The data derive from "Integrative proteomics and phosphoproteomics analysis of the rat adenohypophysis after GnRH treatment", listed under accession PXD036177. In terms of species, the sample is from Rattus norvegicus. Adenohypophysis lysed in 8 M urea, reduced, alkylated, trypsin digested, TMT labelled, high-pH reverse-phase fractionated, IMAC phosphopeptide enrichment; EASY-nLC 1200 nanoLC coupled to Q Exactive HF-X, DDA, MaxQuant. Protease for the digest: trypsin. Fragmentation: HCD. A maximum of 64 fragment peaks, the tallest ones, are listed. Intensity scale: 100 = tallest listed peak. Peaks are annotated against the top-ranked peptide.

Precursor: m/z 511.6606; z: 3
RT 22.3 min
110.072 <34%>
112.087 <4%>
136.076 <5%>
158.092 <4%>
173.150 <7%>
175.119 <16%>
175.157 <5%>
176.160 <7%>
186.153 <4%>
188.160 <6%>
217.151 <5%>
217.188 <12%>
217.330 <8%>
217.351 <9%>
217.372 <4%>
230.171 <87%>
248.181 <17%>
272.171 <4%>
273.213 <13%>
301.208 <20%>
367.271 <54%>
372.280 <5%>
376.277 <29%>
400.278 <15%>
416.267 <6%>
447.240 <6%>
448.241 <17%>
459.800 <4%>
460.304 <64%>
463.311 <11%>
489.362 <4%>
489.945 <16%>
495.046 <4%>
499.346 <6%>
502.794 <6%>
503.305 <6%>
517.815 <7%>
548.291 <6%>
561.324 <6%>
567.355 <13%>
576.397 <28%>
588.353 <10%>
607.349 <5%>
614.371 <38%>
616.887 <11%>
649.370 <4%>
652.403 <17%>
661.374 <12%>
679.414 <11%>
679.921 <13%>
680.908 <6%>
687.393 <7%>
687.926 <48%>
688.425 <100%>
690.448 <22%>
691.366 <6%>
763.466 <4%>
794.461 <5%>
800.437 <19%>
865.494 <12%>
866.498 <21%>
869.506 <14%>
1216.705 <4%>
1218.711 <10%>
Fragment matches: 230.171 whole tag; 273.213 a1+; 301.208 b1+; 367.271 y2++; 372.280 a2+; 376.277 y1+; 400.278 b2+; 416.267 y3-NH3++; 460.304 y4++; 499.346 b3+; 517.815 y5++; 567.355 y6++; 614.371 b4+; 616.887 y7++; 800.437 b6+
Putative IDs:
1. [+229.1629]-AVVDADK[+229.1629]K[+229.1629], confident
Calculated monoisotopic mass: 1531.9542 Da
Intensity explained: 39%
Cleavages seen: 6 of 7
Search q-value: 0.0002
From protein: Probable ATP-dependent RNA helicase DDX46 (Ddx46, Q62780)
Residues: 273-280
Observed mass: 1531.960 Da